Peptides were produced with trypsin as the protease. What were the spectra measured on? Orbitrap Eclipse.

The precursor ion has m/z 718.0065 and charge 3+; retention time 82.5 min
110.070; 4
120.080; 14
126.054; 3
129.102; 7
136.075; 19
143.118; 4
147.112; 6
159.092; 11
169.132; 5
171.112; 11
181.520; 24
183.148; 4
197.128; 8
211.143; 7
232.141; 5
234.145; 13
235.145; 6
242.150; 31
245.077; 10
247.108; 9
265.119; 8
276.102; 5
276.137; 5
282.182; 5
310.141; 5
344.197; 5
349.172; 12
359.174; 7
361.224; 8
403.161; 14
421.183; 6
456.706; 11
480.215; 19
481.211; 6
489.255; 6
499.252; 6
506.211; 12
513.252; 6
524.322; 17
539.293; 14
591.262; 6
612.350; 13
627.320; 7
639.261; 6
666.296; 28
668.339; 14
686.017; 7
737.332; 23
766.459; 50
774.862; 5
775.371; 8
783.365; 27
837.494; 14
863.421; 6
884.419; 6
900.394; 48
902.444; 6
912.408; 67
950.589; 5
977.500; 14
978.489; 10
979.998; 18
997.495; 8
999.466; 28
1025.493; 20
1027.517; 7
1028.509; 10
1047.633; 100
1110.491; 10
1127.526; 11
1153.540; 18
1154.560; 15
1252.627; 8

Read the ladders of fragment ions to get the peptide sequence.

The precursor's neutral mass is 2150.998 Da, given m/z 718.0065 and charge 3+.

Start at 19.018 (water plus a proton) and follow the y series from the C-terminus:
y1 147.112: +128.094 = K
y2 234.145: +87.033 = S
y3 349.172: +115.027 = D
y4 480.215: +131.043 = M
y5 666.296: +186.081 = W
y6 737.332: +71.036 = A
y7 900.394: +163.062 = Y
y8 999.466: +99.072 = V
y9 1127.526: +128.060 = Q
Remaining mass between the last y ion and MH+: 1024.48 = residues not identified by this step

b series from the N-terminal end, starting value H+ (1.007):
b ion 539.293: +538.286 = residues not identified by this step
b ion 668.339: +129.046 = E
b ion 783.365: +115.026 = D
b ion 912.408: +129.043 = E
b ion 1025.493: +113.085 = L/I
b ion 1153.540: +128.047 = Q
b ion 1252.627: +99.087 = V

Together the steps give [538.286]EDELQVYAWMDSK, with each open stretch written as its mass. Leu and Ile weigh the same, so both are written L.

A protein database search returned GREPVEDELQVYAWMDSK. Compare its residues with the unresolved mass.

GREPV weighs 538.286, for the gap of 538.286.
The peptide's calculated mass is 2150.994 Da.

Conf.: 99%
Identified fragments: 147.112 [y1], 234.145 [y2], 349.172 [y3], 480.215 [y4], 666.296 [y5], 737.332 [y6], 900.394 [y7], 999.466 [y8], 1127.526 [y9], 539.293 [b5], 668.339 [b6], 783.365 [b7], 912.408 [b8], 456.706 [b8^2], 1025.493 [b9], 513.252 [b9^2], 1153.540 [b10], 1252.627 [b11], 129.102 [y1-18], 1110.491 [y9-17], 884.419 [a8], 997.495 [a9], 169.132 [internal-PV-28], 197.128 [internal-PV], 245.077 [internal-ED], 136.075 [imm(Y)], 159.092 [imm(W)]
Likely co-fragmented peptide: VAAFPLAPGVQPLR, 2+, precursor 718.43. Ions: 171.112 [b2], 242.150 [b3], 766.459 [y7], 837.494 [y8], 1047.633 [y10]